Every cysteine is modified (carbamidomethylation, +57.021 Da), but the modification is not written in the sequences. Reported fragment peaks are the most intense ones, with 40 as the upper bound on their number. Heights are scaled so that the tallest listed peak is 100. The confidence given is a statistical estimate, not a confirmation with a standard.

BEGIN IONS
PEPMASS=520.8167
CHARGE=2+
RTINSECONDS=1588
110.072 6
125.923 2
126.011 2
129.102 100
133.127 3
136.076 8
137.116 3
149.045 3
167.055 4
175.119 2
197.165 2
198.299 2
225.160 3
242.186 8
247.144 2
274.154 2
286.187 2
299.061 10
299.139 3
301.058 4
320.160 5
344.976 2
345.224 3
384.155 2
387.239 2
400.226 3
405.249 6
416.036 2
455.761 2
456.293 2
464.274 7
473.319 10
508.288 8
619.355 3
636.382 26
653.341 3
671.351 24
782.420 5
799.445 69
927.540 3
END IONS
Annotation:
y4	473.319
y5	636.382
y6	799.445
y6++	400.226
y7	927.540
y7++	464.274
b2	242.186
b3	405.249
y1-H2O	129.102
y2-NH3	286.187
y4-NH3	456.293
y5-NH3	619.355
y6-NH3	782.420
y7-NH3++	455.761
b2-NH3	225.160
b3-H2O	387.239
int(YYG)	384.155
immonium Y	136.076
Assignment: LKYYGLRK (secure)
Elemental formula: C50H81N13O11; Monoisotopic mass: 1039.6179 Da; Mass error: +1.0 ppm; Matched intensity: 73%; Backbone bonds with an ion: 4 of 7; Source protein: DNA topoisomerase 2-alpha (TOP2A, P11388); Location: 1027-1034; Neutral mass: 1039.619 Da; Order not fixed by the main ion series: G5-K8

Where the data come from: Sample origin: Homo sapiens. Burkitt lymphoma cell lysates digested; whole proteome and phosphotyrosine-enriched peptides analysed by LC-MS/MS on a Q Exactive. Sample details: strain: DG75; material: Burkitt lymphoma cells; extract: phosphotyrosine enrichment; method: Q Exactive LC-MS/MS. Protein digestion was performed with trypsin. Fragmentation used: HCD.